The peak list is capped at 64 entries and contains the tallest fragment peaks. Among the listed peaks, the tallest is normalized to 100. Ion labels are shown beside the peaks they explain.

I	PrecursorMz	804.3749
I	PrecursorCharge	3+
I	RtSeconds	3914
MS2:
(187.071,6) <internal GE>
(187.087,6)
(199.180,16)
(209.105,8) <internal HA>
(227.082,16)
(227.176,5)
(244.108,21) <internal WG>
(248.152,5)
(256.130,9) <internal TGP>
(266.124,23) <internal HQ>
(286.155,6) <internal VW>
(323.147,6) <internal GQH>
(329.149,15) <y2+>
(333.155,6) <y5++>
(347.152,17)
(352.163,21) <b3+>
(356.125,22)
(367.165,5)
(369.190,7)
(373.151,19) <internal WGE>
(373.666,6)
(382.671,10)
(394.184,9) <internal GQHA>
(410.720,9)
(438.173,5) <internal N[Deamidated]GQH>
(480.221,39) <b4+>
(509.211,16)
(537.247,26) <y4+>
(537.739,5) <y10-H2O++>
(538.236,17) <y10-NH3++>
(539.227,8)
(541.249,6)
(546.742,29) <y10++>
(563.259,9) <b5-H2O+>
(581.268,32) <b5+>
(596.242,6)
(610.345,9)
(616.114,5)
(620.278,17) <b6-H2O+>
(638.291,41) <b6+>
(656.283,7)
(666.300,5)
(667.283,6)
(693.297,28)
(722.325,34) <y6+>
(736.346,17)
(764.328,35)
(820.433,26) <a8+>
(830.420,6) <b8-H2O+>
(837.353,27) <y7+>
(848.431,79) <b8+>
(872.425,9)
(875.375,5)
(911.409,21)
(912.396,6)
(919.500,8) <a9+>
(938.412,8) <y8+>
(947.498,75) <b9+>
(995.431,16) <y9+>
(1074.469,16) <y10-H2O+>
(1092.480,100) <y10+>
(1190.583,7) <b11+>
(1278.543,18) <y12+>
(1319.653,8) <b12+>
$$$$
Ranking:
#1 VDHQTGPIVWGEPGTN[Deamidated]GQHAFY [0.98]
PTMs: deamidation on N16 | Mass error: +2.1 ppm | Protein match: Glucose-6-phosphate isomerase (GPI, P06744) | Precursor neutral mass: 2410.103 Da | Residues whose order the peaks leave open: V1-H3, P7-I8, H19-A20, F21-Y22

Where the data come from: The sample comes from Homo sapiens. Recorded for this sample: material: cultured colon cancer cells; method: Q Exactive LC-MS/MS. Precursors were fragmented using HCD.